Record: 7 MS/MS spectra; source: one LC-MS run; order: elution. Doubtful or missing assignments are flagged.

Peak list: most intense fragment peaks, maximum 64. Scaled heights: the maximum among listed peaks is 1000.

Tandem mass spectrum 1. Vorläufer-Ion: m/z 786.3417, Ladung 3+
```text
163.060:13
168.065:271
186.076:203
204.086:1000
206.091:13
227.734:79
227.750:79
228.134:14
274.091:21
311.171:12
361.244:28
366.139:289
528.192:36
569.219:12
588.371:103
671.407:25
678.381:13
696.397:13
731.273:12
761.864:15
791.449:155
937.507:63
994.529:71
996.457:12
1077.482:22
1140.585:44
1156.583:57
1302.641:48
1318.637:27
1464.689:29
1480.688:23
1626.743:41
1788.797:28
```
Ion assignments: none
Candidate: not identified
Observed mass: 2356.003 Da

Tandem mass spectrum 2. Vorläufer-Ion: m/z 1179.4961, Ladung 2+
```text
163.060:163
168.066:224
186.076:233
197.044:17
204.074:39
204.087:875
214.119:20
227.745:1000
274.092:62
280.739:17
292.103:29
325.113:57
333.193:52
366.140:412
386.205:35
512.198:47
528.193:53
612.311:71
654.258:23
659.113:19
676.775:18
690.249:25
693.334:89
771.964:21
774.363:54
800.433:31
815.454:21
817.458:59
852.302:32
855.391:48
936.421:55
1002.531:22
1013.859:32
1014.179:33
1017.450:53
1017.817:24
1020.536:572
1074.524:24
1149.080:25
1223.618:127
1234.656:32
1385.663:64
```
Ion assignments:
  333.193 y2 +WK
  214.119 b2 +VN
  386.205 b4 +AT
  168.066 HexNAc-2H2O oxonium
  186.076 HexNAc-H2O oxonium
  204.087 HexNAc oxonium
  366.140 HexHexNAc oxonium
  528.193 Hex2HexNAc oxonium
  612.311 Y2++
  693.334 Y3++
  774.363 Y4++
  817.458 Y0
  855.391 Y5++
  1020.536 Y1
  1223.618 Y2
  1385.663 Y3
Candidate: VNATVWK with an N-glycan of about 1541 Da, composition not settled (probable, 90%)
Observed mass: 2356.978 Da

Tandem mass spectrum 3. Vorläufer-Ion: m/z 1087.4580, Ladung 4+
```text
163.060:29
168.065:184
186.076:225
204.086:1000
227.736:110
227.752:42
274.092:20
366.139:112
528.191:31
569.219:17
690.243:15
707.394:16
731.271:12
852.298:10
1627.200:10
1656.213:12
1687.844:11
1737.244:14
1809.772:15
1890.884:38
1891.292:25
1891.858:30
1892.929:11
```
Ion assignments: none
Candidate: unidentified
Observed mass: 4345.803 Da

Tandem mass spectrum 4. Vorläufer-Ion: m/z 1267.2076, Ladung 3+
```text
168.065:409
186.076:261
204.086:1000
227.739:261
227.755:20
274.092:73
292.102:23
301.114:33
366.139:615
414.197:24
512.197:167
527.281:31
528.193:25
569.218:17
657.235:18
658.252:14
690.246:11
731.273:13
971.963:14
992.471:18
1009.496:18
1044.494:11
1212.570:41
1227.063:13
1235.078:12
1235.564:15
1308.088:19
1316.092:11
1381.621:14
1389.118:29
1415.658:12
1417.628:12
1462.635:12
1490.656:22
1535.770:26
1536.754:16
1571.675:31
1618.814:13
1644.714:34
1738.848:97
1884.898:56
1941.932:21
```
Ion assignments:
  1009.496 y9
  301.114 b3 +DGQ
  414.197 b4 +L
  527.281 b5 +L
  992.471 y9-NH3
  168.065 HexNAc-2H2O oxonium
  186.076 HexNAc-H2O oxonium
  204.086 HexNAc oxonium
  274.092 NeuAc-H2O oxonium
  292.102 NeuAc oxonium
  366.139 HexHexNAc oxonium
  512.197 HexHexNAcFuc oxonium
  528.193 Hex2HexNAc oxonium
  657.235 HexHexNAcNeuAc oxonium
  1044.494 Y2+Fuc++
  1535.770 Y0
  1738.848 Y1
  1884.898 Y1+Fuc
  1941.932 Y2
Candidate: DGQLLPSSN(+2262.81)YSNIK with an M+1 precursor (probable, 90%)
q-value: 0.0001; Observed mass: 3798.601 Da (M+1 peak); Stretches of unproven order: D1-Q3, P6-K14

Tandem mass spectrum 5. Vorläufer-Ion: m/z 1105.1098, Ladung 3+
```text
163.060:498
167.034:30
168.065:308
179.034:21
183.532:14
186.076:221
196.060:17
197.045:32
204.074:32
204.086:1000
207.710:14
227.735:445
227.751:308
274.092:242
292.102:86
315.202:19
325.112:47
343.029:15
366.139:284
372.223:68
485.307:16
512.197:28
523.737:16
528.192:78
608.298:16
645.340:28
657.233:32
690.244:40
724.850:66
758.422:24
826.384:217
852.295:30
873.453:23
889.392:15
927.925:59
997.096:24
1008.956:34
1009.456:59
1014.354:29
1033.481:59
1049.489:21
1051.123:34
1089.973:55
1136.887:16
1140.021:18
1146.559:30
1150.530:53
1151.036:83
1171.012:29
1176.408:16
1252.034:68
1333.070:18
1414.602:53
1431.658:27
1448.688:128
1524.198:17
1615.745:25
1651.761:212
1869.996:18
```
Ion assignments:
  315.202 y3 +PAK
  372.223 y4 +G
  485.307 y5 +I
  645.340 y6 +C(+57.02)
  758.422 y7 +L
  873.453 y8 +D
  1033.481 y9 +C(+57.02)
  1146.559 y10 +L
  168.065 HexNAc-2H2O oxonium
  186.076 HexNAc-H2O oxonium
  204.086 HexNAc oxonium
  366.139 HexHexNAc oxonium
  528.192 Hex2HexNAc oxonium
  724.850 Y0++
  826.384 Y1++
  927.925 Y2++
  1008.956 Y3++
  1089.973 Y4++
  1171.012 Y5++
  1448.688 Y0
  1651.761 Y1
  1009.456 Y3++ iso1
Candidate: NSTLC(+57.02)DLC(+57.02)IGPAK plus an N-glycan near 1865 Da; its composition is open (probable, 90%)
Observed mass: 3312.308 Da

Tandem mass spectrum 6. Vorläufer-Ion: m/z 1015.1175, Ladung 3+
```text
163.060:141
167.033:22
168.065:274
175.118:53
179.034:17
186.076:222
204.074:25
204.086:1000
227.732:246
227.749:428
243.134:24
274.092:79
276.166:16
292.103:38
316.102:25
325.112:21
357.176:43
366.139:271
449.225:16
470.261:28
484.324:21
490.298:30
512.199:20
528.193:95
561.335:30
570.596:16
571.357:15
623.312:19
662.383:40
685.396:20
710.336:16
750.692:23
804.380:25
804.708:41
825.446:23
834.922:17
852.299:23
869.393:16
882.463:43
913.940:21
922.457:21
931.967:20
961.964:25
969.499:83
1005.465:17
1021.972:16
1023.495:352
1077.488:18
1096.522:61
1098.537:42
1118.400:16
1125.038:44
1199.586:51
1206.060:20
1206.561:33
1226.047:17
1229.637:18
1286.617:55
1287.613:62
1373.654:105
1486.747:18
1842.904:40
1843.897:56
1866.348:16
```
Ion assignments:
  175.118 y1 +R
  276.166 y2 +T
  490.298 y4 +TL
  561.335 y5 +A
  662.383 y6 +T
  825.446 y7 +Y
  882.463 y8 +G
  969.499 y9 +S
  1098.537 y10 +E
  1199.586 y11 +T
  1286.617 y12 +S
  1373.654 y13 +S
  1486.747 y14 +L
  243.134 b2 +LE
  357.176 b3 +N
  470.261 b4 +L
  168.065 HexNAc-2H2O oxonium
  186.076 HexNAc-H2O oxonium
  204.086 HexNAc oxonium
  366.139 HexHexNAc oxonium
  512.199 HexHexNAcFuc oxonium
  528.193 Hex2HexNAc oxonium
  804.380 Y3+++
  1023.495 Y1++
  1096.522 Y1+Fuc++
  1125.038 Y2++
  1206.060 Y3++
  1842.904 Y0
  804.708 Y3+++ iso1
  1206.561 Y3++ iso1
  1287.613 y12 iso1
  1843.897 Y0 iso1
Candidate: LENLSSTESGYTATLTR plus an N-glycan near 1200 Da; its composition is open (probable, 90%)
Observed mass: 3042.331 Da

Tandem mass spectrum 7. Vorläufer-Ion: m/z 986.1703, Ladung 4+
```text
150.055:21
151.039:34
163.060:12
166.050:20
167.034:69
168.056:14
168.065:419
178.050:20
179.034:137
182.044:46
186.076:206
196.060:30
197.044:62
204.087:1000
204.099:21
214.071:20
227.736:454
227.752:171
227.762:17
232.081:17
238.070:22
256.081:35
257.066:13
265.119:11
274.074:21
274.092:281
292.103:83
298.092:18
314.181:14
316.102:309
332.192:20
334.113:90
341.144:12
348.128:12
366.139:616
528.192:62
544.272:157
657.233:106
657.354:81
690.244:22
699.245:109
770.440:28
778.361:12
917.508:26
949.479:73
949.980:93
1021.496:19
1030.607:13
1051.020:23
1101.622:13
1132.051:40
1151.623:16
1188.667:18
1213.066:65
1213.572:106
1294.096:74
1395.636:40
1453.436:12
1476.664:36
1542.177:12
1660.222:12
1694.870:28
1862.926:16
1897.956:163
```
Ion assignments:
  332.192 y3 +QGK
  544.272 y5 +PD
  657.354 y6 +L
  770.440 y7 +I
  917.508 y8 +F
  1030.607 y9 +L
  1101.622 y10 +A
  1188.667 y11 +S
  265.119 b2 +YT
  778.361 b8
  1151.623 b11 +FIL
  314.181 y3-H2O
  1021.496 b10-NH3
  168.065 HexNAc-2H2O oxonium
  186.076 HexNAc-H2O oxonium
  204.087 HexNAc oxonium
  274.092 NeuAc-H2O oxonium
  292.103 NeuAc oxonium
  366.139 HexHexNAc oxonium
  528.192 Hex2HexNAc oxonium
  657.233 HexHexNAcNeuAc oxonium
  949.479 Y1++
  1051.020 Y2++
  1132.051 Y3++
  1213.066 Y4++
  1294.096 Y5++
  1694.870 Y0
  1897.956 Y1
  341.144 int. PDQ
  949.980 Y1++ iso1
  1213.572 Y4++ iso1
Candidate: YTGN(+2245.80)ASALFILPDQGK with an M+1 precursor (probable, 90%)
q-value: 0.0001; Observed mass: 3940.652 Da (M+1 peak); Stretches of unproven order: Y1-T2, G3-A5, P12-D13, Q14-K16

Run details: The sample was digested using trypsin. The fragments were produced by HCD.